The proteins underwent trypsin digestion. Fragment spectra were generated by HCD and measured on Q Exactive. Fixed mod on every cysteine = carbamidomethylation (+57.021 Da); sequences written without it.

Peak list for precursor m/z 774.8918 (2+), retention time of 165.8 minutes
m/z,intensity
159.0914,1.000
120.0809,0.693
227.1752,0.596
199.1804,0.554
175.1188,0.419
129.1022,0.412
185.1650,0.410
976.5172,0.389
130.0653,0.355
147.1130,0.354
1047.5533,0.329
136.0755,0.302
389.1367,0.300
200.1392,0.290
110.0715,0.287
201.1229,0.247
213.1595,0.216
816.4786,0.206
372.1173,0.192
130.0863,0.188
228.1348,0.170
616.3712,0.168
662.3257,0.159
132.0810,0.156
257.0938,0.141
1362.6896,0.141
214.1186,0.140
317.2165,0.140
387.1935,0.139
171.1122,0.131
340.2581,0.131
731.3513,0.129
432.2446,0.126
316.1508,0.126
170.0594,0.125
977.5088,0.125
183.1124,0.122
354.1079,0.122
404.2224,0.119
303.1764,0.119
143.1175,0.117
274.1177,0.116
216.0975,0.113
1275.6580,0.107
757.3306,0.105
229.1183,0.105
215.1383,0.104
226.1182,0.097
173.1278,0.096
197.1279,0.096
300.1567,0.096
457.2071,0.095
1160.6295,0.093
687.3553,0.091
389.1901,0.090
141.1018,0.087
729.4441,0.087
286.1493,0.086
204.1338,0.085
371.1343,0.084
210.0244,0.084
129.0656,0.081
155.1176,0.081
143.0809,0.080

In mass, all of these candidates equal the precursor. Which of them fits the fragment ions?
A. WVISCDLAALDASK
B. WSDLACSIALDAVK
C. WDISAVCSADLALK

B fits best. Ion matches (b and y): 2 for A, 12 for B and 4 for C.

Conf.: 99%
Fragment assignments: 129.1022: y(1)-18; 130.0863: y(1)-17; 147.1130: y(1); 159.0914: W immonium; 274.1177: b(2); 300.1567: int(DLA); 316.1508: int(SDL); 317.2165: y(3); 371.1343: b(3)-18; 432.2446: y(4); 616.3712: y(6); 729.4441: y(7); 816.4786: y(8); 976.5172: y(9); 1047.5533: y(10); 1160.6295: y(11); 1275.6580: y(12); 1362.6896: y(13)